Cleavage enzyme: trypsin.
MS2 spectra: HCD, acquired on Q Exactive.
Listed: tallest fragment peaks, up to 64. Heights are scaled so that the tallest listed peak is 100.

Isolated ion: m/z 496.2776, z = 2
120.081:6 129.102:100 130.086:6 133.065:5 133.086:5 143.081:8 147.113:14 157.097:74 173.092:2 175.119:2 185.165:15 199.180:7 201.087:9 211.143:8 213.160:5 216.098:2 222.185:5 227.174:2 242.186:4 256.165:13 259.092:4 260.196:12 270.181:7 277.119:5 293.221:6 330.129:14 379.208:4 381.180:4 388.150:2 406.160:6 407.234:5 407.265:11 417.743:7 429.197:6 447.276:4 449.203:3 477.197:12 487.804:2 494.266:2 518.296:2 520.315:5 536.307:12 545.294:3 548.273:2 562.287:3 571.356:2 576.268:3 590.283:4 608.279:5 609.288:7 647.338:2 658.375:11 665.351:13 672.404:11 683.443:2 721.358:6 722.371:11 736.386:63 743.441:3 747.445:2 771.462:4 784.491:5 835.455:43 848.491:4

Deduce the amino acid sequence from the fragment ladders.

Precursor at m/z 496.2776 and 2+, hence neutral mass 990.541 Da.

y ladder from the C-terminus, baseline water + proton = 19.018:
y1 147.113: +128.095 = K
y2 260.196: +113.083 = L/I
y3 407.265: +147.069 = F
y4 536.307: +129.042 = E
y5 665.351: +129.044 = E
y6 736.386: +71.035 = A
y7 835.455: +99.069 = V
MH+ exceeds the last y ion by 156.09, corresponding to a gap that could be R, or G + V

b ladder (N-terminus first), start = proton (1.007):
b? 157.097: +156.090 = a gap that could be R, or G + V
b? 256.165: +99.068 = V

Together the steps give [gap 156.090]VAEEFLK, with each open stretch written as its mass. Any L could be I.

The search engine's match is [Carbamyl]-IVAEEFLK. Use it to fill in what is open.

[Carbamyl]-I weighs 156.090, for the gap of 156.090.
Calculated mass 990.539 Da; observed 990.541 Da.

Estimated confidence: 90%
Explained peaks: {"120.081": "imm F", "129.102": "a1", "130.086": "y1-NH3", "147.113": "y1", "157.097": "b1", "173.092": "internal AE-CO", "201.087": "internal AE", "242.186": "y2-H2O", "256.165": "b2", "259.092": "internal EE", "260.196": "y2", "277.119": "internal EF", "330.129": "internal AEE", "388.150": "internal EEF-H2O", "406.160": "internal EEF", "407.265": "y3", "429.197": "internal VAEE", "477.197": "internal AEEF", "518.296": "y4-H2O", "536.307": "y4", "647.338": "y5-H2O", "665.351": "y5", "736.386": "y6", "835.455": "y7"}